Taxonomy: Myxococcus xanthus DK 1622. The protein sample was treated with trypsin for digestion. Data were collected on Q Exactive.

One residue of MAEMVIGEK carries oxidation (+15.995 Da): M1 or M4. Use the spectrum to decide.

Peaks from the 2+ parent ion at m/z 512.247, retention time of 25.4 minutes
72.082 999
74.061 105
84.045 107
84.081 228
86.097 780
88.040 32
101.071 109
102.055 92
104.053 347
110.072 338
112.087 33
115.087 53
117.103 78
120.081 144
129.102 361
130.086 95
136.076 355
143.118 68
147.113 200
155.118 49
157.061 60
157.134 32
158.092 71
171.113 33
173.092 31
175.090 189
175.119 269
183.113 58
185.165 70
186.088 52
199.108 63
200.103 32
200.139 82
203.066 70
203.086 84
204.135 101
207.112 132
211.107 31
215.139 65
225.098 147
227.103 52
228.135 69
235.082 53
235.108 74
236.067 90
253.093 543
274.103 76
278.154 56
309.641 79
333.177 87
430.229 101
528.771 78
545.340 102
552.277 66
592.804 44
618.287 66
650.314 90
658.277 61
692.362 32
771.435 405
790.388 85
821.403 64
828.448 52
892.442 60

Localized to M4: MAEM(+15.99)VIGEK. A modification at M4 accounts for b2 at 203.086, y7 at 821.403 and y8 at 892.442, whereas one at M1 does not.

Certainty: confident
Peak identities: 72.082 = Imm-V; 86.097 = Imm-L/I; 129.102 = y1-H2O; 104.053 = Imm-M; 84.081 = Imm-K-NH3; 147.113 = y1; 175.090 = a2; 84.045 = Imm-E-H2O; 130.086 = y1-NH3; 102.055 = Imm-E; 333.177 = y3; 203.086 = b2; 821.403 = y7; 892.442 = y8; 828.448 = y8-CH4SO; 692.362 = y6